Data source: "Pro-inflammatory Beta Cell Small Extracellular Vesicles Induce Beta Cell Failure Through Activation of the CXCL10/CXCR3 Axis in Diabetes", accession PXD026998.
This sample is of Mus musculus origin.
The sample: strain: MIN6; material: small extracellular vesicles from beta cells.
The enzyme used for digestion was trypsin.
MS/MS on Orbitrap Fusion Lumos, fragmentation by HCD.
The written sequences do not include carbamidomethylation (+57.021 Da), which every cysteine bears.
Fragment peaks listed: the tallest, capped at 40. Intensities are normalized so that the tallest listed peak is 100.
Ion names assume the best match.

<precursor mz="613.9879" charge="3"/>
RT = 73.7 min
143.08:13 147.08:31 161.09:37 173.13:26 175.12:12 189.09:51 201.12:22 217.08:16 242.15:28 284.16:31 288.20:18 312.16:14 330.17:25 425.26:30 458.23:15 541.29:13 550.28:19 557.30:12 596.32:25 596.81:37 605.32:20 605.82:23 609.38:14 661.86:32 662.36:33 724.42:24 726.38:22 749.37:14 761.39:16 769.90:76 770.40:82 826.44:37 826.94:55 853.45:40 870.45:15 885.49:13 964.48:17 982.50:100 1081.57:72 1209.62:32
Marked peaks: 175.12: y1, 288.20: y2, 425.26: y3, 609.38: y5, 724.42: y6, 853.45: y7, 982.50: y8, 1081.57: y9, 541.29: y9++, 1209.62: y10, 605.32: y10++, 661.86: y11++, 726.38: y12++, 769.90: y13++, 826.44: y14++, 189.09: b2, 964.48: y8-H2O, 596.32: y10-H2O++, 596.81: y10-NH3++, 761.39: y13-NH3++, 284.16: b3-H2O, 161.09: a2, 173.13: int(SL-CO), 201.12: int(SL), 217.08: int(SE), 242.15: int(IQ), 312.16: int(LSE-H2O), 330.17: int(LSE), 458.23: int(SEIQ), 605.82: y10++ 13C, 662.36: y11++ 13C, 770.40: y13++ 13C, 826.94: y14++ 13C
ID: TSLSEIQVEEDALHLR, secure
Modified residues: none
Elemental formula: C78H130N22O29
Theoretical neutral mass: 1838.9374 Da
Mass error: +2.4 ppm
Matched intensity: 90%
Bonds covered: 13 of 15
Source protein: Angiopoietin-like protein 8 (Angptl8, Q8R1L8)
Residues: 93-108
Residues whose order the peaks leave open: T1-S2, A12-L13